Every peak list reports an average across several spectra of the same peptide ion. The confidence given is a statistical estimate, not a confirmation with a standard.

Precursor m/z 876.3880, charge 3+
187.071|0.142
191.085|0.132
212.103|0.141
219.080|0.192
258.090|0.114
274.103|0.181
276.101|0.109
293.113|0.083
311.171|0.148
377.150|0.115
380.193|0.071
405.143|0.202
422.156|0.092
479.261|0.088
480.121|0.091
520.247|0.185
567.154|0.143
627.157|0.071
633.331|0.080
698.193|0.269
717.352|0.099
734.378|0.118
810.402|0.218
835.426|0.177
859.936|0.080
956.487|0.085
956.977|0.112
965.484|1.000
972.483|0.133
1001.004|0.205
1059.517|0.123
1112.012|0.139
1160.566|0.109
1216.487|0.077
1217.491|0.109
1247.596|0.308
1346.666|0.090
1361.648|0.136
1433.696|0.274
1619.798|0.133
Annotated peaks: 520.247 y6 | 633.331 y7 | 734.378 y8 | 835.426 y9 | 972.483 y10 | 1059.517 y11 | 1160.566 y12 | 1247.596 y13 | 1346.666 y14 | 1433.696 y15 | 717.352 y15^2 | 1619.798 y17 | 810.402 y17^2 | 859.936 y18^2 | 965.484 y20^2 | 1001.004 y21^2 | 1112.012 y22^2 | 219.080 b2 | 276.101 b3 | 405.143 b4 | 627.157 b5 | 698.193 b6 | 956.487 y20-H2O^2 | 956.977 y20-NH3^2 | 258.090 b3-H2O | 191.085 a2 | 377.150 a4 | 187.071 int(GE) | 212.103 int(PN) | 274.103 int(SGE) | 311.171 int(PNV) | 480.121 int(GEC[Cysteinyl]A)
Match: MSGEC[Cysteinyl]APNVSVSVSTSHTTISGGGSR, very strong, 99%
PTMs: cysteinylation on C5
Intensity explained: 87%
Residues whose order the peaks leave open: M1-S2, P7-N8, S10-V11, S21-R26

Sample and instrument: The sample under study is from Escherichia coli. The data were collected using HCD fragmentation.